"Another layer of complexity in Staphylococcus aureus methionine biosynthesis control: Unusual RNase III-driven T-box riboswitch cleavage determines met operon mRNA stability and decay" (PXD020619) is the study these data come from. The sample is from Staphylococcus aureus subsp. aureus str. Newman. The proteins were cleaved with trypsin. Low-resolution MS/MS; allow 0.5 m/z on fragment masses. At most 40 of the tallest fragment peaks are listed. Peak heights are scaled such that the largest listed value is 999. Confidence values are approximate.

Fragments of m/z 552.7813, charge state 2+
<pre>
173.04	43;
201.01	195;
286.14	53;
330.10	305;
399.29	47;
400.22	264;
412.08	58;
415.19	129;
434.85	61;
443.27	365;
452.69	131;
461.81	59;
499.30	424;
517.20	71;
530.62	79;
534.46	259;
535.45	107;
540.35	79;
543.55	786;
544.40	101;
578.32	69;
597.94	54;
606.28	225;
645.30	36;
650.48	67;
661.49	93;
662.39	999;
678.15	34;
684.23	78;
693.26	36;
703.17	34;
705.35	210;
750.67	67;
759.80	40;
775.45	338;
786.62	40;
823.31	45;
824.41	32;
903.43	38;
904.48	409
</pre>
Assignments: {"286.14": "y2 +TR(+10.01)", "400.22": "y3 +N", "499.30": "y4 +V", "662.39": "y5 +Y", "775.45": "y6 +I", "904.48": "y7 +E", "452.69": "y7 2+", "517.20": "y8 2+ +E", "201.01": "b2 +AE", "330.10": "b3 +E", "443.27": "b4 +I", "606.28": "b5 +Y", "705.35": "b6 +V", "645.30": "y5-NH3", "903.43": "b8-NH3", "173.04": "a2", "415.19": "a4", "578.32": "a5", "543.55": "precursor-H2O 2+"}
Sequence: AEEIYVNTR(+10.01) [99%]
Formula: C41[13C]6H75N9[15N]4O17; Error: -0.6 ppm; From protein: L-lactate dehydrogenase 2 (ldh2, A6QK89); Residues: 210-218; Observed mass: 1103.548 Da